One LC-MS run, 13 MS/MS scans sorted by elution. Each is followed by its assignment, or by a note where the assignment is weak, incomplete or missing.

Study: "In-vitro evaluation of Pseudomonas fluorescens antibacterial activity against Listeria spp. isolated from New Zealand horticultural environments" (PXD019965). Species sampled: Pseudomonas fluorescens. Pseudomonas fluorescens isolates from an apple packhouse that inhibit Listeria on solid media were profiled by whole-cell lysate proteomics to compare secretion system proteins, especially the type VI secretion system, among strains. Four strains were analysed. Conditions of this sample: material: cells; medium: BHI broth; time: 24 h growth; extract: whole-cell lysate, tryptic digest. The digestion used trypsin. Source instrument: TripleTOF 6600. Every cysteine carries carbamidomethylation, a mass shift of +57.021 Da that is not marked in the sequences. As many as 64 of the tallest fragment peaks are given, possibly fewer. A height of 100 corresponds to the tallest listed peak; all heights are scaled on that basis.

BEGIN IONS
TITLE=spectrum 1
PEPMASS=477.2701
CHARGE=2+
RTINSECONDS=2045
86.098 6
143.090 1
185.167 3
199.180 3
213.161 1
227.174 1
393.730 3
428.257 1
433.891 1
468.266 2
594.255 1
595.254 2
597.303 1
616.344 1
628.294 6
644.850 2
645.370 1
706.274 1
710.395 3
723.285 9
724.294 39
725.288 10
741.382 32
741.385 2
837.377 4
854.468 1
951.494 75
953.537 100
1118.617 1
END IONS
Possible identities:
- VILCHGVR: 0.99
Theoretical neutral mass: 952.5277 Da
Explained intensity: 48%
Bond coverage: 4 of 7
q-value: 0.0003
Precursor neutral mass: 952.526 Da
Residues whose order the peaks leave open: H5-R8
What each peak is: immonium L/I (86.10), a2 (185.17), b2 (213.16), y4 (468.27), y5 (628.29), y6 (741.38), y7 (854.47), p (953.54)

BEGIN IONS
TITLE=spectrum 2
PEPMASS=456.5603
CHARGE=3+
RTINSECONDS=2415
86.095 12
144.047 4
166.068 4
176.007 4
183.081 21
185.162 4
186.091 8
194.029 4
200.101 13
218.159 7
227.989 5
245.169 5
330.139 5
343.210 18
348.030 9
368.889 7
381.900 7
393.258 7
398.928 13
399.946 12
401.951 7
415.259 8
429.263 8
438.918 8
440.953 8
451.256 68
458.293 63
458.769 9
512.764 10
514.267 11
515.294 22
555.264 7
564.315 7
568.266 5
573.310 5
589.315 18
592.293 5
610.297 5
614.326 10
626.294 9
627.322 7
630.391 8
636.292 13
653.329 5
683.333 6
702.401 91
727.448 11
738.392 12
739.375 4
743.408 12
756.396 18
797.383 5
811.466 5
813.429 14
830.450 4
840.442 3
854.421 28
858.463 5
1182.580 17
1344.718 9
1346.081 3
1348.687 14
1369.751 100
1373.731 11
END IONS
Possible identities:
- ANSAGIDLANEHR: 0.90
Theoretical neutral mass: 1366.6589 Da
Explained intensity: 12%
Bond coverage: 6 of 12
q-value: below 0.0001
Precursor neutral mass: 1366.659 Da
Residues whose order the peaks leave open: A1-N2, S3-A4, G5-I6, N10-R13
What each peak is: immonium L/I (86.10), b2 (186.09), y9 2+ (512.76), b6 (514.27), y4 (555.26), y5 (626.29), y6 (739.38), y7 (854.42), y11 (1182.58)

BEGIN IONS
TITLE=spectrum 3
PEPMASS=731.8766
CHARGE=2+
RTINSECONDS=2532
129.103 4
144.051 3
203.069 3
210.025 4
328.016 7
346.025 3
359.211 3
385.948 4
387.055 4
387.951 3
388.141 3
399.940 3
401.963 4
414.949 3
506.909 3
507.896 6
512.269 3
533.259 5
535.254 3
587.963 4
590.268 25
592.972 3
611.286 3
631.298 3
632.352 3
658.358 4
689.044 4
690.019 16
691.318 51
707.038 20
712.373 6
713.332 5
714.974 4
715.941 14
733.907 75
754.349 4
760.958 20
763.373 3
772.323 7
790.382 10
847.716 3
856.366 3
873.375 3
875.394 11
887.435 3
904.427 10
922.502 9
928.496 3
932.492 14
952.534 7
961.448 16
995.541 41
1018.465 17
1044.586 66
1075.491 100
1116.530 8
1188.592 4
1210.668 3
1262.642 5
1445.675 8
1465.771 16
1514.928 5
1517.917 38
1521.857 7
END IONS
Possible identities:
- VTDSKGNLLMEQK: 0.90
Theoretical neutral mass: 1461.7497 Da
Explained intensity: 4%
Bond coverage: 4 of 12
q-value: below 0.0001
Precursor neutral mass: 1461.739 Da
Residues whose order the peaks leave open: V1-T2, D3-K5, G6-L9, M10-E11, Q12-K13
What each peak is: y1-H2O (129.10), y4 (535.25), y8 (932.49), b11 (1188.59), y11 (1262.64)

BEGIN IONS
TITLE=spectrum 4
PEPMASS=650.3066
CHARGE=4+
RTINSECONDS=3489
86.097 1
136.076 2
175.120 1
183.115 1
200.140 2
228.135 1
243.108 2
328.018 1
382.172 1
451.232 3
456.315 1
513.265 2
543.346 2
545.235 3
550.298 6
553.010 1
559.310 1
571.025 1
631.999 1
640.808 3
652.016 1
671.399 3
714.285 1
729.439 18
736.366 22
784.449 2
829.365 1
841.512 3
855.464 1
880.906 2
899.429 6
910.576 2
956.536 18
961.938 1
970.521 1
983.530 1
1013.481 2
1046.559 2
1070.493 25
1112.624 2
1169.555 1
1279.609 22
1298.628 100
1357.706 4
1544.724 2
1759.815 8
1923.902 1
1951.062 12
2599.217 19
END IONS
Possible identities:
- LGDNIYYSQGCSGHGVTYTHLAGK: 0.20
- IGDNIYYSQGCSGHGVTYTHLAGK: 0.20
- IGDNLYYSQGCSGHGVTYTHLAGK: 0.20
Mass alone cannot separate the I and L versions.
Precursor neutral mass: 2597.197 Da
What each peak is (top candidate): immonium L/I (86.10), immonium Y (136.08), b4-H2O (382.17), b5 (513.27), y18 2+ (961.94), y10 (1046.56), y15 (1544.72), y17 (1759.82)
Probably co-isolated: ANGVDGLQSPIVK/2 at m/z 649.36, with b3 (243.11), y4 (456.32), y5 (543.35), y8 (841.51), y9 (956.54), y11 (1112.62)

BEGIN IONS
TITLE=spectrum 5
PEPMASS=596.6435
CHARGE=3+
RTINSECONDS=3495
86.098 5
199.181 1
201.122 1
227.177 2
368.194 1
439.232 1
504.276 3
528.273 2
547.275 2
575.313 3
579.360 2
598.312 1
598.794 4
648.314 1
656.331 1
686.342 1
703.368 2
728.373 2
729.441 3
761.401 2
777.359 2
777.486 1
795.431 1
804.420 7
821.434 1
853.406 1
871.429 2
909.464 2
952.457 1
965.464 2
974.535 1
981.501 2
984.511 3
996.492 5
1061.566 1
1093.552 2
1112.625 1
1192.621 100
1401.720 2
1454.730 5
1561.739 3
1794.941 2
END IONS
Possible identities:
- AGASVAAGAASGITQAAGSAAK: 0.90
Theoretical neutral mass: 1786.9173 Da
Explained intensity: 20%
Bond coverage: 9 of 21
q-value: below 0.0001
Precursor neutral mass: 1786.909 Da
Residues whose order the peaks leave open: A1-A7, G8-A9, A17-K22
What each peak is: immonium L/I (86.10), y2-NH3 (201.12), b5-H2O (368.19), b6-H2O (439.23), y6 (504.28), b7 (528.27), y7 (575.31), b9 (656.33), y8-NH3 (686.34), y8 (703.37), y9 (804.42), y20-H2O 2+ (821.43), b12-H2O (853.41), b12 (871.43), y11 (974.54), b13 (984.51), y12 (1061.57)

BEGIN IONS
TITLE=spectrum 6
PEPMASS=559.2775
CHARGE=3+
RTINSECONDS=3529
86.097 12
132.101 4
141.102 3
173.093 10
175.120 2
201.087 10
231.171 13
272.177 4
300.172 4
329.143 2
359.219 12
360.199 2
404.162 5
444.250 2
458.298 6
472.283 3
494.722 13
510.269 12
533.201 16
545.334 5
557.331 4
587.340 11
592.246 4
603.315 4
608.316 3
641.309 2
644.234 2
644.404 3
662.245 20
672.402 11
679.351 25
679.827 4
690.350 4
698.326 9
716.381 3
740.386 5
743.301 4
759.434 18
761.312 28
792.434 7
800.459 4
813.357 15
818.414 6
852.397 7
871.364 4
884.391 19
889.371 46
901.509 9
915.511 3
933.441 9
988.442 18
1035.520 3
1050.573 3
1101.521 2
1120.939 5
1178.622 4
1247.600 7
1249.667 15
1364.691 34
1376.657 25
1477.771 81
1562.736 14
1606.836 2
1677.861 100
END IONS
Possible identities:
- IWEWKDQSGGNISR: 0.90
Theoretical neutral mass: 1674.8114 Da
Explained intensity: 13%
Bond coverage: 8 of 13
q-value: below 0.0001
Precursor neutral mass: 1674.811 Da
Residues whose order the peaks leave open: W4-K5, G9-S13
What each peak is: immonium L/I (86.10), y1 (175.12), a2 (272.18), b2 (300.17), y6 (603.32), y12-H2O 2+ (679.83), y7 (690.35), y8 (818.41), y9 (933.44), y11 (1247.60), y12 (1376.66), y13 (1562.74)

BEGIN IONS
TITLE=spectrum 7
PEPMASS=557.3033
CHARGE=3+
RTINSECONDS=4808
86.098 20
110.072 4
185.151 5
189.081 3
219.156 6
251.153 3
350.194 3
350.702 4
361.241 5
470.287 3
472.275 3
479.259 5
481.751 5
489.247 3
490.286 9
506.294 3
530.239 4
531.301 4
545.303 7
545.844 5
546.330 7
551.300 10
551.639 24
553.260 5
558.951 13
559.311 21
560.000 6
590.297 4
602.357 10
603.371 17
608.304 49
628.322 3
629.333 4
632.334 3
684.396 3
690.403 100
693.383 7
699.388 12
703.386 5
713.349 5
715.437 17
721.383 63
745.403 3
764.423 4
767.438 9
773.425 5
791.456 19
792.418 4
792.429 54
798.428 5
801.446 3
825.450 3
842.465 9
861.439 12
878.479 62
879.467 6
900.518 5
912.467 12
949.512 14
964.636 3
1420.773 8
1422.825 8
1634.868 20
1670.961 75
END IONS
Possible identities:
- LHLDELASTSLETLK: 0.99
Theoretical neutral mass: 1668.8934 Da
Explained intensity: 59%
Bond coverage: 10 of 14
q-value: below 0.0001
Precursor neutral mass: 1668.888 Da
Residues whose order the peaks leave open: L1-H2, L3-D4, T13-K15
What each peak is: immonium L/I (86.10), immonium H (110.07), b2 (251.15), y3 (361.24), y4-H2O (472.28), b4 (479.26), b9-H2O 2+ (481.75), y4 (490.29), p-H2O 3+ (551.30), p-NH3 3+ (551.64), b5-H2O (590.30), y5 (603.37), b5 (608.30), y6 (690.40), b6-H2O (703.39), b6 (721.38), y7-H2O (773.43), y7 (791.46), b7 (792.43), b8-H2O (861.44), y8 (878.48), b8 (879.47), y9 (949.51)

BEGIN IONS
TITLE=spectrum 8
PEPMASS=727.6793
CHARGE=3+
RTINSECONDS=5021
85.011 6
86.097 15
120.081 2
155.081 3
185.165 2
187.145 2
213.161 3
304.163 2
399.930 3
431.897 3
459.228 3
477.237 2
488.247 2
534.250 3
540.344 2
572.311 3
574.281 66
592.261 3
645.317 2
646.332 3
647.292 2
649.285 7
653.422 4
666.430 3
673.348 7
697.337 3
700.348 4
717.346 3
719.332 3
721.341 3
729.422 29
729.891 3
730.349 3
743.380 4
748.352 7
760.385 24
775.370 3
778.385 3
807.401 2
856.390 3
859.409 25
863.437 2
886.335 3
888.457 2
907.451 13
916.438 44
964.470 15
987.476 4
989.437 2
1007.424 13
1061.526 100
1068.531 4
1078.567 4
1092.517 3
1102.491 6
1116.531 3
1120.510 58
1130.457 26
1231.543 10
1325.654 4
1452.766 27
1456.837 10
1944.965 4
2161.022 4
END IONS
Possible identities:
- GFVQCGVSDGLPGFSVPDASGK: 0.99
Theoretical neutral mass: 2180.0208 Da
Explained intensity: 56%
Bond coverage: 12 of 21
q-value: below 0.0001
Precursor neutral mass: 2180.016 Da
Residues whose order the peaks leave open: G1-V3, Q4-C5, S8-G10, D18-K22
What each peak is: immonium L/I (86.10), immonium F (120.08), int(PG) (155.08), b3 (304.16), y5-H2O (459.23), y5 (477.24), int(PGFSV) (488.25), y6 (574.28), b5 (592.26), b6 (649.29), y7 (673.35), y15 2+ (717.35), b7 (748.35), y8 (760.39), y9 (907.45), y10 (964.47), b10 (1007.42), y11 (1061.53), a11 (1092.52), b11-H2O (1102.49), b11 (1120.51)

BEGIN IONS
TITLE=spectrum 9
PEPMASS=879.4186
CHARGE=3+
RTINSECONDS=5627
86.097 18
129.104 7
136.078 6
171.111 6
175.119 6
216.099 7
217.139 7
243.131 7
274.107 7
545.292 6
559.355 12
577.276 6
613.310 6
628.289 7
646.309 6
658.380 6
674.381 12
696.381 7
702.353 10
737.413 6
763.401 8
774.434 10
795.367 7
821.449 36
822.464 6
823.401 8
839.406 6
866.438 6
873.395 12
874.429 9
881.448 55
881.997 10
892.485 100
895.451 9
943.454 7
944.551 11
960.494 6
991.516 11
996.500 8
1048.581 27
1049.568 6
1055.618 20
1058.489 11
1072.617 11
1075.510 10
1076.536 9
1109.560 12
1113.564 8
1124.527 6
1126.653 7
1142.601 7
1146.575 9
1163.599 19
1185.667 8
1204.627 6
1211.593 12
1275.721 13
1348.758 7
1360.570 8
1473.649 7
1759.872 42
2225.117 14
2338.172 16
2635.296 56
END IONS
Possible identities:
- SQEWDAGRLDSDLDGVAFDTLAVR: 0.90
Theoretical neutral mass: 2635.2514 Da
Explained intensity: 32%
Bond coverage: 11 of 23
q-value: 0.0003
Precursor neutral mass: 2635.234 Da
Residues whose order the peaks leave open: S1-Q2, W4-A6, G7-D12, G15-V16, T20-V23
What each peak is: immonium L/I (86.10), y1 (175.12), b2 (216.10), y5 (559.36), y6 (674.38), y7 (821.45), y8 (892.49), y18 2+ (960.49), y10 (1048.58), y21 2+ (1146.58), y11 (1163.60), b12 (1360.57), b13 (1473.65)

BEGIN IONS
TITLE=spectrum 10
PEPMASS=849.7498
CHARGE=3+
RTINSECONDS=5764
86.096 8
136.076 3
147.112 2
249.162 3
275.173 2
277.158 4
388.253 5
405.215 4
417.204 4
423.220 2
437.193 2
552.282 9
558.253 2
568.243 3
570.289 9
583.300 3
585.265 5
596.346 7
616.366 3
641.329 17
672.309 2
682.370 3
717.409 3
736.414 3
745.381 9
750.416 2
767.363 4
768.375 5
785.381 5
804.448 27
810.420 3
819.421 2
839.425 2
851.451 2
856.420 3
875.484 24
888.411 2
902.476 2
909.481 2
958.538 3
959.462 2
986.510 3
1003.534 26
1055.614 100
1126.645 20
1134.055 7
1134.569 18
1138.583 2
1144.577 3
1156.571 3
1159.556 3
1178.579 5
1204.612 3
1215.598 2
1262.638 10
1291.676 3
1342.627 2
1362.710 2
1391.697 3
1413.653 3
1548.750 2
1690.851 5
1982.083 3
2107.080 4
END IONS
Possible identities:
- NANDGISIAQTAEGAMQASTDILQK: 0.99
Theoretical neutral mass: 2546.2282 Da
Explained intensity: 37%
Bond coverage: 15 of 24
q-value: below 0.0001
Precursor neutral mass: 2546.228 Da
Residues whose order the peaks leave open: N1-I6, S7-I8, Q10-A12, D21-I22
What each peak is: immonium L/I (86.10), y1 (147.11), y2 (275.17), y3 (388.25), b6-NH3 (568.24), b6 (585.27), y5 (616.37), y6 (717.41), b8-H2O (767.36), b8 (785.38), y7 (804.45), b9 (856.42), y8 (875.48), y9-NH3 (986.51), y9 (1003.53), y10 (1134.57), b12 (1156.57), y12 (1262.64), b14 (1342.63), y13 (1391.70), b15 (1413.65)

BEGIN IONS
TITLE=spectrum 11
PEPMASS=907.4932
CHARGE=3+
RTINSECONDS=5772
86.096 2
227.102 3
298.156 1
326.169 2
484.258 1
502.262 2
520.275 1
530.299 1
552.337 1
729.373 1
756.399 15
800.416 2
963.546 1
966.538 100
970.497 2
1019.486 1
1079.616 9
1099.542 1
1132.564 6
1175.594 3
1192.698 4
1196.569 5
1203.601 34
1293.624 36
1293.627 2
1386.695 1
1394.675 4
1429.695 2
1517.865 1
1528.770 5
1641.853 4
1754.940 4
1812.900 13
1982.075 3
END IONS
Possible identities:
- FLEERDAGTLAPEVLLPIPEAGGVAR: 0.90
Theoretical neutral mass: 2719.4545 Da
Explained intensity: 71%
Bond coverage: 9 of 25
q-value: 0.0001
Precursor neutral mass: 2719.458 Da
Residues whose order the peaks leave open: F1-T9, P12-E13, P17-I18, P19-E20, A21-R26
What each peak is: immonium L/I (86.10), int(PE) (227.10), int(PEV) (326.17), y6 (530.30), int(PEVLL) (552.34), y8 (756.40), y10 (966.54), b9 (1019.49), y11 (1079.62), b10 (1132.56), y12 (1192.70), b11 (1203.60), b13 (1429.70), y15 (1517.87), b14 (1528.77), b15 (1641.85), b16 (1754.94)

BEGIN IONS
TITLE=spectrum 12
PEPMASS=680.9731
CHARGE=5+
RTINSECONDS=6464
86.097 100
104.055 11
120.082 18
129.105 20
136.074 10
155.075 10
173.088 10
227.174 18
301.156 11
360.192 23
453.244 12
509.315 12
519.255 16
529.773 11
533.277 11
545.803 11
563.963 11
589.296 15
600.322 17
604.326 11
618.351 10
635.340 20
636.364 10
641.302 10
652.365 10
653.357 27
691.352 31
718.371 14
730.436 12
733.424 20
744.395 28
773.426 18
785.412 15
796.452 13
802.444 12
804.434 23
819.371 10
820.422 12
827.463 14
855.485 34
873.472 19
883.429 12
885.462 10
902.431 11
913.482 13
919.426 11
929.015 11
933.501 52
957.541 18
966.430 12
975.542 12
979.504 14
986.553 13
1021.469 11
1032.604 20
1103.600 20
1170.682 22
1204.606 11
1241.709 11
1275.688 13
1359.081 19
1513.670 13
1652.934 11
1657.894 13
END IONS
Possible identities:
- TQAIASPAVHDLIGIGFGPSNLALAIALQEREK: 0.90
Theoretical neutral mass: 3399.8514 Da
Explained intensity: 27%
Bond coverage: 10 of 32
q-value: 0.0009
Precursor neutral mass: 3399.829 Da
Residues whose order the peaks leave open: T1-A3, I4-I15, P19-L22, L24-A25, L28-K33
What each peak is: immonium L/I (86.10), immonium F (120.08), b3 (301.16), y6-NH3 (785.41), y6 (802.44), y16 2+ (855.49), y7 (873.47), y17 2+ (929.02), y18 2+ (957.54), y8 (986.55), y10 (1170.68), y11 (1241.71), y15 (1652.93)

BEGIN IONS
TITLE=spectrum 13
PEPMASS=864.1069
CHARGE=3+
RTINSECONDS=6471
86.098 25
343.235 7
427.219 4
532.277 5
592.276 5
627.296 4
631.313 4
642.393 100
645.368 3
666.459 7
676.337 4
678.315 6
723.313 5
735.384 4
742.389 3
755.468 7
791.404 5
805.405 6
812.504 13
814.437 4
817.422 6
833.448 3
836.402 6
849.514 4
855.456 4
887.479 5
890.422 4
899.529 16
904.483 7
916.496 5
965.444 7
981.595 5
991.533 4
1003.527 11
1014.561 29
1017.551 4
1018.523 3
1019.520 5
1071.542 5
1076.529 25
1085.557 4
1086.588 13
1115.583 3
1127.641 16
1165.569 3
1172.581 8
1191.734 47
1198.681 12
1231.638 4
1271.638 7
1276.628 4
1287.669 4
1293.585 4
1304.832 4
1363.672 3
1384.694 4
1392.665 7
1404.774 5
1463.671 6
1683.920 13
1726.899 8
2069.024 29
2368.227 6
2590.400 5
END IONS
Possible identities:
- GYSGQVMLEAEQVALDSGIPASIVR: 0.99
Theoretical neutral mass: 2589.3109 Da
Explained intensity: 44%
Bond coverage: 12 of 24
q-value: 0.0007
Precursor neutral mass: 2589.299 Da
Residues whose order the peaks leave open: G1-V6, A10-Q12, P20-R25
What each peak is: immonium L/I (86.10), b6 (592.28), y6 (642.39), b7 (723.31), y7 (755.47), y8 (812.50), b8 (836.40), y9 (899.53), b9 (965.44), y19-NH3 2+ (991.53), y10 (1014.56), y11 (1127.64), y12 (1198.68), b12 (1293.59), b13 (1392.67), b14 (1463.67)